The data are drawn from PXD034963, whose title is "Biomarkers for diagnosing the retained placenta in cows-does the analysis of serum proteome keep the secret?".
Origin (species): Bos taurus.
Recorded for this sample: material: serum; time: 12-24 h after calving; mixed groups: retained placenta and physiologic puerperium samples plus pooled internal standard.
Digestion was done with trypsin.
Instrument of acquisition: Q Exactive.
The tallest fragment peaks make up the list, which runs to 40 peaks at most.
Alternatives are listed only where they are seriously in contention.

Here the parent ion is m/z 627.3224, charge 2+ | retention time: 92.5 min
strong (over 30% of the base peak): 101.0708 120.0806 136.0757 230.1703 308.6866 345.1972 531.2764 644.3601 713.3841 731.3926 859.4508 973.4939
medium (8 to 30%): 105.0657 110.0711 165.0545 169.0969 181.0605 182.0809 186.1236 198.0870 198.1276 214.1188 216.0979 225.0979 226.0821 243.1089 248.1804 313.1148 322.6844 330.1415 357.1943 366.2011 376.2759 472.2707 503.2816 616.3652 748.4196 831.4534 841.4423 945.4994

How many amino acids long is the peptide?
8 amino acid residues.

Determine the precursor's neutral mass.
Computed: 1252.630 Da. Method: (m/z − 1.00728) × 2.

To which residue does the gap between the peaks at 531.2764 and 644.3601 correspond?
The separation is 113.0837, consistent with leucine or isoleucine (L/I) at residue mass 113.0841.

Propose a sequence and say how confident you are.
1. (+229.16)-DWLSQNVY: 0.99

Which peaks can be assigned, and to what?
m/z 182.0809: y1
m/z 345.1972: b1
m/z 531.2764: b2
m/z 644.3601: b3
m/z 731.3926: b4
m/z 859.4508: b5
m/z 973.4939: b6
m/z 713.3841: b4-H2O
m/z 841.4423: b5-H2O
m/z 503.2816: a2
m/z 616.3652: a3
m/z 831.4534: a5
m/z 945.4994: a6
m/z 186.1236: NV-CO internal
m/z 198.0870: SQ-H2O internal
m/z 214.1188: NV internal
m/z 216.0979: SQ internal
m/z 243.1089: QN internal
m/z 330.1415: SQN internal
m/z 101.0708: imm Q
m/z 136.0757: imm Y
m/z 230.1703: tag ion

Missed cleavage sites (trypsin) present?
Zero missed sites.

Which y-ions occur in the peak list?
y1.

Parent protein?
Ig-like domain-containing protein (G5E5T5), residues 244 to 251 (not unique: other genes encoding it, 3).

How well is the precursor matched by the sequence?
Theoretical m/z 627.3218; mass error +0.9 ppm.